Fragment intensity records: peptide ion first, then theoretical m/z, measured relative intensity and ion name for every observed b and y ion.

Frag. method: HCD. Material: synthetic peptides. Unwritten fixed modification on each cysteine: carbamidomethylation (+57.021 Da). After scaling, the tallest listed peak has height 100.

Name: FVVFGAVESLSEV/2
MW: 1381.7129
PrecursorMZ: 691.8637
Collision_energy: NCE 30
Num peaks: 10
118.086 29 y1
247.144 100 b2
334.161 29 y3
346.213 42 b3
493.281 8 b4
534.277 6 y5
621.340 48 b6
720.408 37 b7
849.451 28 b8
936.483 20 b9

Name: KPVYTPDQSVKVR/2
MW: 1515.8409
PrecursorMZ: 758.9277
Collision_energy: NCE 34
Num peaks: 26
175.119 24 y1
226.155 16 b2
274.187 4 y2
325.223 22 b3
402.282 4 y3
464.764 10 y8++
488.287 19 b4
501.351 2 y4
515.288 6 y9++
588.383 4 y5
589.334 19 b5
596.820 4 y10++
646.354 2 y11++
671.872 2 b12++
686.387 3 b6
694.880 24 y12++
716.441 37 y6
801.414 4 b7
831.468 4 y7
928.521 100 y8
1029.569 45 y9
1115.573 1 b10
1192.632 61 y10
1291.700 27 y11
1342.737 2 b12
1388.753 29 y12

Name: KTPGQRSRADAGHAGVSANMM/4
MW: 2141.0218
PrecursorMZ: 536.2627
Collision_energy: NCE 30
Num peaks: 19
150.058 28 y1
230.150 1 b2
281.099 7 y2
454.904 2 b13+++
478.583 2 b14+++
497.591 9 b15+++
530.613 16 b16+++
549.294 3 b10++
559.624 14 b17+++
583.303 16 b18+++
621.317 100 b19+++
638.300 1 y19+++
664.998 9 b20+++
681.853 4 b13++
717.371 1 b14++
745.882 2 b15++
795.416 4 b16++
874.451 4 b18++
931.472 9 b19++

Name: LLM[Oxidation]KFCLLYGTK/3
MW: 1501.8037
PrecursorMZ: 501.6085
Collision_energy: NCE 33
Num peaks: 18
147.113 43 y1
227.175 38 b2
248.160 22 y2
305.182 62 y3
374.211 6 b3
405.206 12 b6++
468.245 100 y4
565.307 56 y9++
581.329 60 y5
628.333 4 b10++
638.825 100 y10++
694.413 31 y6
695.367 70 y11++
809.405 19 b6
854.444 48 y7
922.489 10 b7
1001.512 86 y8
1129.607 34 y9

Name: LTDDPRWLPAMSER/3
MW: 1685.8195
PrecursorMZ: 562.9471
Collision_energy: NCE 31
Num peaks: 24
175.119 4 y1
215.139 6 b2
304.162 1 y2
330.166 1 b3
345.666 8 y6++
391.194 2 y3
442.717 1 b7++
445.193 2 b4
499.259 1 b8++
522.234 4 y4
547.785 1 b9++
573.298 1 y9++
593.271 5 y5
621.824 100 y10++
679.338 1 y11++
690.324 17 y6
692.340 1 b12++
698.347 1 b6
736.851 8 y12++
787.375 17 y13++
803.408 1 y7
884.426 3 b7
989.487 1 y8
997.510 4 b8

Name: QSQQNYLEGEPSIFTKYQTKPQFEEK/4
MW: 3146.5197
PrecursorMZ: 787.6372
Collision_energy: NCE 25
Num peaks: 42
147.113 2 y1
216.098 4 b2
276.155 6 y2
344.156 7 b3
389.193 2 y6++
405.198 1 y3
472.215 4 b4
558.623 1 y13+++
586.258 13 b5
596.317 2 y14+++
625.328 1 y15+++
649.325 3 y10++
657.679 100 y16+++
700.693 2 y17+++
713.372 2 y11++
719.700 17 y18+++
749.321 21 b6
762.714 17 y19+++
763.896 6 y12++
777.378 14 y6
800.409 15 y20+++
837.430 14 y13++
854.764 6 y21+++
862.405 8 b7
892.778 5 y22+++
893.972 5 y14++
905.473 1 y7
935.464 3 y23+++
937.488 9 y15++
986.015 85 y16++
991.448 4 b8
1006.520 2 y8
1007.161 1 y25+++
1048.469 4 b9
1050.536 3 y17++
1079.047 24 y18++
1134.579 4 y9
1143.568 17 y19++
1177.512 6 b10
1200.110 6 y20++
1297.642 2 y10
1298.638 1 b22++

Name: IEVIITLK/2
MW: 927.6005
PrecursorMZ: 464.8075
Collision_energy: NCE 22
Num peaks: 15
147.113 1 y1
243.134 67 b2
260.197 1 y2
294.210 1 y5++
342.202 9 b3
343.744 2 y6++
361.245 5 y3
408.265 1 y7++
455.286 2 b4
474.329 8 y4
568.370 1 b5
587.413 21 y5
669.418 1 b6
686.481 100 y6
815.524 30 y7

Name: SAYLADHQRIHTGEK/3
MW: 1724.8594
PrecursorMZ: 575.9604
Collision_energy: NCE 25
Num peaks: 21
147.113 7 y1
159.076 24 b2
167.092 1 y3++
322.140 25 b3
333.177 1 y3
434.225 3 y4
435.224 5 b4
484.767 4 y8++
521.757 2 b9++
553.297 17 y9++
571.283 3 y5
578.299 1 b10++
610.810 13 y10++
621.288 2 b6
646.329 83 y11++
646.828 53 b11++
684.367 1 y6
702.871 78 y12++
784.402 100 y13++
790.384 6 b14++
819.921 4 y14++

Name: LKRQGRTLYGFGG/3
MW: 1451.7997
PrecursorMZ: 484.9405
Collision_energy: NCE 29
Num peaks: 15
133.061 45 y2
242.186 1 b2
280.129 4 y3
337.151 1 y4
370.238 1 b6++
398.287 1 b3
420.762 1 b7++
477.304 3 b8++
500.214 1 y5
558.835 8 b9++
587.346 100 b10++
606.318 1 y11++
660.880 67 b11++
670.365 1 y12++
689.391 19 b12++

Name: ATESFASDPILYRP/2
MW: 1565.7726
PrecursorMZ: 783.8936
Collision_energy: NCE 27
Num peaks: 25
116.071 6 y1
173.092 16 b2
272.172 25 y2
302.135 5 b3
389.167 14 b4
435.235 17 y3
536.235 8 b5
548.319 22 y4
589.814 2 y10++
607.272 7 b6
661.403 3 y5
694.304 2 b7
697.851 1 y12++
758.456 100 y6
809.331 6 b8
873.483 23 y7
960.515 69 y8
1019.468 3 b10
1031.552 78 y9
1132.552 2 b11
1178.620 27 y10
1265.652 25 y11
1295.615 1 b12
1394.695 5 y12
1451.717 2 b13

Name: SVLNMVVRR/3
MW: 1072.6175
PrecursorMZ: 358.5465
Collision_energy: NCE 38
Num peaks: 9
175.119 100 y1
187.108 7 b2
330.702 7 y5++
387.724 13 y6++
430.288 4 y3
444.266 20 y7++
529.357 4 y4
660.397 4 y5
774.440 3 y6